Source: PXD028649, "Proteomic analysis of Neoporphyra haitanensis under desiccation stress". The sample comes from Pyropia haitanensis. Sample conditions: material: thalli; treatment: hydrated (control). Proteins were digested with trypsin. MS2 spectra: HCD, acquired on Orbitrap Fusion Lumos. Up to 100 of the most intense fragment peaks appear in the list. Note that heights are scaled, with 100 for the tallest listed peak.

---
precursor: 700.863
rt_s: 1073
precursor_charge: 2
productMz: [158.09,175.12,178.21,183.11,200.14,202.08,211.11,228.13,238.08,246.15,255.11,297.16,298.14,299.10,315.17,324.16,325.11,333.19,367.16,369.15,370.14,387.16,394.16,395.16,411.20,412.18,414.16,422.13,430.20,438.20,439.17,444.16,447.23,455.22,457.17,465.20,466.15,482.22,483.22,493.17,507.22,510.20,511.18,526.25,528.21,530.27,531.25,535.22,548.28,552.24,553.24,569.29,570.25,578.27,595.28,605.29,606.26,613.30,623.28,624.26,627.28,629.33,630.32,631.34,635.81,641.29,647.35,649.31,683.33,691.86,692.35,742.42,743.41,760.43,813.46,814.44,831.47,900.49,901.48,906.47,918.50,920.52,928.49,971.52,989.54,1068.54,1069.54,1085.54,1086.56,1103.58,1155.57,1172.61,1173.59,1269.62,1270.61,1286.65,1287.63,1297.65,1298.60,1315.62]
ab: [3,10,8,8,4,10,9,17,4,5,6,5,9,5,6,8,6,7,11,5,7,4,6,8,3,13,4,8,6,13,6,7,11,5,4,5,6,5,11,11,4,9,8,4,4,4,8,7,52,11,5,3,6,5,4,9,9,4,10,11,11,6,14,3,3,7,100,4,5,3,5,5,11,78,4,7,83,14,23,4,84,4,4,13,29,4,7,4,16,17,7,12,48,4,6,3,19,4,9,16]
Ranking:
- INSN[-17.0265]ASAIVTNSAR (75%)
Precursor neutral mass: 1399.711 Da
Marked peaks:
  158.09 y1-17
  175.12 y1
  200.14 a2
  202.08 internal-NS
  211.11 b2-17
  228.13 b2
  246.15 y2
  297.16 b3-18
  298.14 b3-17
  315.17 b3
  333.19 y3
  370.14 internal-NSN[-17.0265]A
  395.16 b4-17
  412.18 b4
  430.20 y4-17
  447.23 y4
  455.22 a5
  483.22 b5
  530.27 y5-18
  531.25 y5-17
  548.28 y5
  552.24 b6-18
  570.25 b6
  623.28 b7-18
  624.26 b7-17
  629.33 y6-18
  630.32 y6-17
  635.81 y13-17^2
  641.29 b7
  647.35 y6
  691.86 precursor-18^2
  692.35 precursor-17^2
  742.42 y7-18
  743.41 y7-17
  760.43 y7
  813.46 y8-18
  814.44 y8-17
  831.47 y8
  900.49 y9-18
  901.48 y9-17
  918.50 y9
  971.52 y10-18
  989.54 y10
  1068.54 b11
  1069.54 y11-17
  1086.56 y11
  1155.57 b12
  1173.59 y12
  1269.62 y13-18
  1270.61 y13-17
  1287.63 y13